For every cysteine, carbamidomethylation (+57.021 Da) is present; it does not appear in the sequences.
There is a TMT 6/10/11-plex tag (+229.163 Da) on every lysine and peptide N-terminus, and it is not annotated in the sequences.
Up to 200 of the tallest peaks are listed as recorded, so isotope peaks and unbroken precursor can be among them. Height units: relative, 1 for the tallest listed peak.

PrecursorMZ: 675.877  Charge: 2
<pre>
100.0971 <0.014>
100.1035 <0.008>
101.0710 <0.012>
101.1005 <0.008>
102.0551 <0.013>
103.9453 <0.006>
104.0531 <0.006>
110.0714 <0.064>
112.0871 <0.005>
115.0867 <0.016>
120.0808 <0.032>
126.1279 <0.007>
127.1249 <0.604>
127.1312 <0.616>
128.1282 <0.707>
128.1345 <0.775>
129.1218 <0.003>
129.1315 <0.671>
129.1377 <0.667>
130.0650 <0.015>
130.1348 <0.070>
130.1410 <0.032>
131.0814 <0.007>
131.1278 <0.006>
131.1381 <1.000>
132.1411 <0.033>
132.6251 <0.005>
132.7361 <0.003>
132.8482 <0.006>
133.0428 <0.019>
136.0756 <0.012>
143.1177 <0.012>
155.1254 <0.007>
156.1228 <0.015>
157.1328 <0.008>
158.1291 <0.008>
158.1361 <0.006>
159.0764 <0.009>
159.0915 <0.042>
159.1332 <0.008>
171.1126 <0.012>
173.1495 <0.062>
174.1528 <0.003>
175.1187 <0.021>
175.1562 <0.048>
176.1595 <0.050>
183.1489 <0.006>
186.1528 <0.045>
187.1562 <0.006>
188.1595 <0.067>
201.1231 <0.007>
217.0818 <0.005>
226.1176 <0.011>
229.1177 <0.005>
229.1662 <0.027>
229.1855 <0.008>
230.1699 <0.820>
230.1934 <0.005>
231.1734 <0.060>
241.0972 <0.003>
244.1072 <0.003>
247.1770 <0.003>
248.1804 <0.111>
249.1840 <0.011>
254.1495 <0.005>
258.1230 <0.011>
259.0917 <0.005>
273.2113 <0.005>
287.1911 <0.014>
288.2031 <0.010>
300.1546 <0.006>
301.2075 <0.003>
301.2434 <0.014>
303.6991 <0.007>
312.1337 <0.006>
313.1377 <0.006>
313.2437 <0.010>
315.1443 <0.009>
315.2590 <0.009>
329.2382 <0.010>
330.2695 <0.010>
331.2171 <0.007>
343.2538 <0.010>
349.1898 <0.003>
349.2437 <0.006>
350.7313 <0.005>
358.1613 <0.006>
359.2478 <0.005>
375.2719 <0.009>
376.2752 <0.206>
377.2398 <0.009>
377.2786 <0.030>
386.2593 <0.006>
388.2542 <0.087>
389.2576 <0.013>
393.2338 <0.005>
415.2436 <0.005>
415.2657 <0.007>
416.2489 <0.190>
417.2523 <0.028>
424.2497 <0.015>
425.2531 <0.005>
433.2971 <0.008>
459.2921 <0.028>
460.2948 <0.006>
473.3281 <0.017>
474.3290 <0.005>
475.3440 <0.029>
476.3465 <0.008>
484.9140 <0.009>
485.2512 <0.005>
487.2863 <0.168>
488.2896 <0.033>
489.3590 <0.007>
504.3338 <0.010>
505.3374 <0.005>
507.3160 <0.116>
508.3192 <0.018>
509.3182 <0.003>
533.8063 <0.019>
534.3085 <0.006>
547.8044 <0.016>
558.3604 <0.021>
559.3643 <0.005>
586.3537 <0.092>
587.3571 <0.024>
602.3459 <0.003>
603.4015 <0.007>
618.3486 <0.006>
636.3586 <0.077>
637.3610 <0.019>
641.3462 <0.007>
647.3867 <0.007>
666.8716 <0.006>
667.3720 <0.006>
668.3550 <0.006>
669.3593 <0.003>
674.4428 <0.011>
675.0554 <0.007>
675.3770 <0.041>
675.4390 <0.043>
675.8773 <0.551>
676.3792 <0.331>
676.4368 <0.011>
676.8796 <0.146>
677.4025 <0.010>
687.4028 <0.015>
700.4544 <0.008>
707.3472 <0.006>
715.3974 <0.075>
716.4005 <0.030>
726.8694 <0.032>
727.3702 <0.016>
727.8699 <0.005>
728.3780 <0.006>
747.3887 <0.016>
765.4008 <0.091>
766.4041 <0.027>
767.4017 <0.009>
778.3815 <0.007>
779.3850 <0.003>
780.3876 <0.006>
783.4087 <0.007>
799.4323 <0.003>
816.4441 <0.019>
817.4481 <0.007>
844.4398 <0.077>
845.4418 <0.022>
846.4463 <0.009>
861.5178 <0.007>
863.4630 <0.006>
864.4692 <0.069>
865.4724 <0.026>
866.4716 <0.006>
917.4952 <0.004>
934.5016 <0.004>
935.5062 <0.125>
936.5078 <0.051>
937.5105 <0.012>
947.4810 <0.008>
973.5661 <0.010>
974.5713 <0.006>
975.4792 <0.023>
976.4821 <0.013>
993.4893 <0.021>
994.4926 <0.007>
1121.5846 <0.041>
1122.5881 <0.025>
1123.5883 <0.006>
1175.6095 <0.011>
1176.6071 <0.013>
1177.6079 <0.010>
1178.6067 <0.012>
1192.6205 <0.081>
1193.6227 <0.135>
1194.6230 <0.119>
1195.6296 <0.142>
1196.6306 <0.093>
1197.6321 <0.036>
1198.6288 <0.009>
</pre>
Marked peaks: immonium E at 102.0551, immonium M at 104.0531, reporter at 126.1279, reporter at 127.1249, reporter at 127.1312, reporter at 128.1282, reporter at 128.1345, reporter at 129.1315, reporter at 129.1377, reporter at 130.1348, reporter at 130.1410, reporter at 131.1381, reporter M+1 at 132.1411, immonium W at 159.0915, whole tag at 230.1699, whole tag M+1 at 231.1734, internal AVE at 300.1546, internal VEE at 358.1613, y1-NH3 at 359.2478, y1 at 376.2752, y1 M+1 at 377.2786, a1 at 388.2542, a1 M+1 at 389.2576, b1 at 416.2489, b1 M+1 at 417.2523, a2 at 459.2921, a2 M+1 at 460.2948, b2 at 487.2863, b2 M+1 at 488.2896, y2 at 507.3160, y2 M+1 at 508.3192, y2 M+2 at 509.3182, a3 at 558.3604, a3 M+1 at 559.3643, b3 at 586.3537, b3 M+1 at 587.3571, y3-H2O at 618.3486, y3 at 636.3586, y3 M+1 at 637.3610, parent-H2O^2 at 666.8716, parent-H2O^2 M+1 at 667.3720, parent^2 at 675.8773, parent^2 M+1 at 676.3792, parent^2 M+2 at 676.8796, a4 at 687.4028, b4 at 715.3974, b4 M+1 at 716.4005, y4-H2O at 747.3887, y4 at 765.4008, y4 M+1 at 766.4041, y4 M+2 at 767.4017, a5 at 816.4441, a5 M+1 at 817.4481, b5 at 844.4398, b5 M+1 at 845.4418, b5 M+2 at 846.4463, y5 at 864.4692, y5 M+1 at 865.4724, y5 M+2 at 866.4716, y6-H2O at 917.4952, y6 at 935.5062, y6 M+1 at 936.5078, y6 M+2 at 937.5105, a6 at 947.4810, b6 at 975.4792, b6 M+1 at 976.4821
Possible identities:
1. WAVEEMK | very strong
Mods: only the fixed ones
Formula: C56[13C]8H101N11[15N]2O16S
Explained intensity: 80%
Bonds covered: 6 of 6
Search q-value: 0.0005
Protein: Calnexin (CANX, A0A669E4A1)
Protein positions: 122-128
Measured neutral mass: 1349.739 Da
Order not shown by the fragments: none

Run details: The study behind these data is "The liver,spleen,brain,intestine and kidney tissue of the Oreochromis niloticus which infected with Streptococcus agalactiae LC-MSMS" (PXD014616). Sample species: Oreochromis niloticus niloticus. Sample conditions: fraction: 10. The digesting enzyme was trypsin. Acquired on Q Exactive with HCD.